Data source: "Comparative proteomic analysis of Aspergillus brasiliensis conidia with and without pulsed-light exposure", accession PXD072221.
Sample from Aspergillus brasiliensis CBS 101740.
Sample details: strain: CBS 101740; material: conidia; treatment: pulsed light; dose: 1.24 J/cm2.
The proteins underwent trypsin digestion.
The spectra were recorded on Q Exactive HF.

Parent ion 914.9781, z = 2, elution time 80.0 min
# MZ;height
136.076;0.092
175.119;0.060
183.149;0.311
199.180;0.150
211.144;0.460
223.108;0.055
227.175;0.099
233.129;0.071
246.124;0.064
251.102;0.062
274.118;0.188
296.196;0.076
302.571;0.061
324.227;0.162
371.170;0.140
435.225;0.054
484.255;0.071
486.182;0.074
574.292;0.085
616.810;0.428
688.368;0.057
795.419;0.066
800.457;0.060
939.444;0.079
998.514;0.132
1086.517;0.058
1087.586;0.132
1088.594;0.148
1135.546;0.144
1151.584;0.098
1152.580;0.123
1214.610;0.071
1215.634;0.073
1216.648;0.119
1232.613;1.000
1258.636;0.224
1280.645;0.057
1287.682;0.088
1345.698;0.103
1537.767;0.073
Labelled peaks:
mz,ion
183.149,int. PI-CO
199.180,int. IL-CO
211.144,int. PI
227.175,int. IL
246.124,a2
274.118,b2
324.227,int. PIL
371.170,b3
484.255,b4
616.810,y11++
795.419,y7
1214.610,y11-H2O
1232.613,y11
1345.698,y12
Best hit: SWPILPPQDTSLAEFK (90%)
Modified residues: none
Error: +0.5 ppm
Source protein: Uncharacterized protein (ASPBRDRAFT_179032, A0A1L9UH85)
Position in protein: 124-139
Species: Aspergillus brasiliensis
Order not fixed by the main ion series: S1-W2, P6-D9, T10-K16